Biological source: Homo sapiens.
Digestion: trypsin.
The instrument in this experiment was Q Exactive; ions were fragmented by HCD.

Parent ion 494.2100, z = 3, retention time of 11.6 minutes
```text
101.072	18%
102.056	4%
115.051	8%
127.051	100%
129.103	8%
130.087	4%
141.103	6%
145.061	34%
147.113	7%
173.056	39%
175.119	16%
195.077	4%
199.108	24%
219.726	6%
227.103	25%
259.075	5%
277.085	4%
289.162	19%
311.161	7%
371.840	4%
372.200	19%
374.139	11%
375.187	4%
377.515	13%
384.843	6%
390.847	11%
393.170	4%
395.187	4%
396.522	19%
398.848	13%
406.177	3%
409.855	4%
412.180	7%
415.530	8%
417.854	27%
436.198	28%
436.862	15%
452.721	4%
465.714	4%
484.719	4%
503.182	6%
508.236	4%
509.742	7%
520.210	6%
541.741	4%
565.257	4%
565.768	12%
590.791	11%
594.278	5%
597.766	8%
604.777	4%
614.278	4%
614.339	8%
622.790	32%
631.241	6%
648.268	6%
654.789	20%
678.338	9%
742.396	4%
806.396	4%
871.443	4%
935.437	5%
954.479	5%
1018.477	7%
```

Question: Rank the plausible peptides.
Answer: {"GDPEM(+15.99)EQK(+114.04)M(+15.99)NR": "near certain"}

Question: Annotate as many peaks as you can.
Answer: 101.072 immonium Q | 102.056 immonium E | 145.061 a2 | 173.056 b2 | 175.119 y1 | 289.162 y2 | 372.200 y3-CH4SO | 374.139 int PEM(+15.99) | 395.187 y5-NH3^2+ | 436.198 y3 | 436.862 y9^3+ | 503.182 int PEM(+15.99)E | 509.742 y7-CH4SO^2+ | 541.741 y7^2+ | 614.339 y4-CH4SO | 622.790 y9-CH4SO^2+ | 631.241 int PEM(+15.99)EQ | 654.789 y9^2+ | 678.338 y4 | 742.396 y5-CH4SO | 806.396 y5 | 871.443 y6-CH4SO | 935.437 y6 | 1018.477 y7-CH4SO